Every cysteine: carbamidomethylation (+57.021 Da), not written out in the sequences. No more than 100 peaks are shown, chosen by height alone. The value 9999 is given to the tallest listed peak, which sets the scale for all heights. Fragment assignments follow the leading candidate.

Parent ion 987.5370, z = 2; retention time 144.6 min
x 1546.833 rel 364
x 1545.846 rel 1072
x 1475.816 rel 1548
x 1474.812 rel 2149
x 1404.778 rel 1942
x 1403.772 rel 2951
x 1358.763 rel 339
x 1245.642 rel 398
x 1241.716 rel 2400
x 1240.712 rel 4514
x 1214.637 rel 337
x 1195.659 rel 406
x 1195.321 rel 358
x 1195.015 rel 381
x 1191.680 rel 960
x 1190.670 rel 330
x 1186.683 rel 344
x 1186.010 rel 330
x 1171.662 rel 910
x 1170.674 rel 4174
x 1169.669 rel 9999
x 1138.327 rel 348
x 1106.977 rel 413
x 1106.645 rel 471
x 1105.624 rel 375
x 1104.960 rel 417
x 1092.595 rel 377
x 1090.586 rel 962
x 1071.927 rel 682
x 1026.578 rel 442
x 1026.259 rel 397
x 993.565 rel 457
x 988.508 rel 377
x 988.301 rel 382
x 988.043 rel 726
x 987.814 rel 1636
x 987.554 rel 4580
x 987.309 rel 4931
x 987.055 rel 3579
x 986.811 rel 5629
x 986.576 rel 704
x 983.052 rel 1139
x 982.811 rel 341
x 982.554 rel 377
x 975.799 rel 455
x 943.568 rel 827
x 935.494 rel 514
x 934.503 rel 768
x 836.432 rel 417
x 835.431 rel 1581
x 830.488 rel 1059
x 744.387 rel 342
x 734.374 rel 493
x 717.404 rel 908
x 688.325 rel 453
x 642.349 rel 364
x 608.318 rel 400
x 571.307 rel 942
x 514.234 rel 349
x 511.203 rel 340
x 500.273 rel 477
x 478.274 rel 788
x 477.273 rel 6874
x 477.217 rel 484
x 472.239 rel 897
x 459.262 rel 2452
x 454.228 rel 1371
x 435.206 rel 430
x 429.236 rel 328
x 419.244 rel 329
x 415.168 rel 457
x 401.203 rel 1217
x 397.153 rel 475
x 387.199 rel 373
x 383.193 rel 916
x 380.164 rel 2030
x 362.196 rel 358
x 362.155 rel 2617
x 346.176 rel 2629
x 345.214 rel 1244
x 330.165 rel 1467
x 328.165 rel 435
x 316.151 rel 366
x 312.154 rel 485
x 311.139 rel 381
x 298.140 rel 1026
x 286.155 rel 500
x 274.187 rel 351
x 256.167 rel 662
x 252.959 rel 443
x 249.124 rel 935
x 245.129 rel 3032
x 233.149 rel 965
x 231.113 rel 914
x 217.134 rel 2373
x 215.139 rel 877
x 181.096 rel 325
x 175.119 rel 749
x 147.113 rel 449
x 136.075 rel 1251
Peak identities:
175.119	y1
419.244	y3
717.404	y6
830.488	y7
943.568	y8
1169.669	y10
1240.712	y11
1403.772	y12
1474.812	y13
1545.846	y14
316.151	b3
429.236	b4
500.273	b5
571.307	b6
734.374	b7
298.140	b3-H2O
256.167	internal-LAA
312.154	internal-SEL-H2O
330.165	internal-SEL
401.203	internal-SELA
136.075	Y immonium
1170.674	y10+i
1241.716	y11+i
1404.778	y12+i
1475.816	y13+i
Proposed peptide: VSELAAYAPEILGQIMLR
Probability correct: 99%
Mods: none
Elemental formula: C89H148N22O26S
Cleavages seen: 11 of 17
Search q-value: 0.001
Source protein: Death domain-containing protein (NEMVEDRAFT_v1g237924, A7RFT1)
Species: Nematostella vectensis
Measured neutral mass: 1973.059 Da
Residues the ladder does not order: V1-E3, P9-E10, G13-I15, M16-L17

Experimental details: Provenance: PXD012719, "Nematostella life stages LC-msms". The sample was taken from Nematostella vectensis. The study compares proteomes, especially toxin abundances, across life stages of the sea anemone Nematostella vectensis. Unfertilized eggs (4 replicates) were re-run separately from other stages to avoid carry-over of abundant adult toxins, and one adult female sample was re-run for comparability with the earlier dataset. The sample was digested using trypsin. Fragmentation: HCD; instrument: Q Exactive.